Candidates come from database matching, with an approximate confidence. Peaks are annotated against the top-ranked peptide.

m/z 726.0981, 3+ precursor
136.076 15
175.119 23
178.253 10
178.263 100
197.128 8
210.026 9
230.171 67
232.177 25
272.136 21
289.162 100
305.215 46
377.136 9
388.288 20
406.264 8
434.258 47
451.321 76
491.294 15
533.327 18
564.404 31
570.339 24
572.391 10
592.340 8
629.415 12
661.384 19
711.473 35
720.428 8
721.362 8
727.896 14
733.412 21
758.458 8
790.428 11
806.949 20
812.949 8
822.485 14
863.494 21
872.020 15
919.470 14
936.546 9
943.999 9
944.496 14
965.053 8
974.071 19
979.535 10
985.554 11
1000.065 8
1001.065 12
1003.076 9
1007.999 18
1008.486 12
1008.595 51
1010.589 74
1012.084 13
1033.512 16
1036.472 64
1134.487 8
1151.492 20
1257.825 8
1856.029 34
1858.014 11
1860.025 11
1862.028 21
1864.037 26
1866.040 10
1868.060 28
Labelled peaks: 451.321: y_1 +K(+304.21), 564.404: y_2 +L, 711.473: y_3 +F, 572.391: y_4++ +K(+304.21), 1257.825: y_5 +N, 629.415: y_5++, 758.458: y_7++ +EE, 822.485: y_8++ +Q, 872.020: y_9++ +V, 434.258: b_1 +(+304.21)-E, 533.327: b_2 +V, 661.384: b_3 +Q, 790.428: b_4 +E, 919.470: b_5 +E, 1033.512: b_6 +N, 733.412: b_7++ +K(+304.21), 806.949: b_8++ +F, 863.494: b_9++ +L, 406.264: a_1, 720.428: parent-NH3+++, 305.215: cleaved tag
Best hit: (+304.21)-EVQEENK(+304.21)FLK(+304.21), probability 99%
PTMs: a TMTpro tag on the N-terminus, a TMTpro tag on K7 and a TMTpro tag on K10 | Formula: C80[13C]21H165N17[15N]6O28 | Intensity explained: 31% | Bond coverage: 9 of 9

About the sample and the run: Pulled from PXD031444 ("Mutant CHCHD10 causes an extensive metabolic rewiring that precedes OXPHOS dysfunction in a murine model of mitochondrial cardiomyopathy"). Species of origin: Mus musculus. Sample details: material: heart. Digestion enzyme: trypsin. How were the spectra acquired? On Orbitrap Fusion Lumos, using HCD.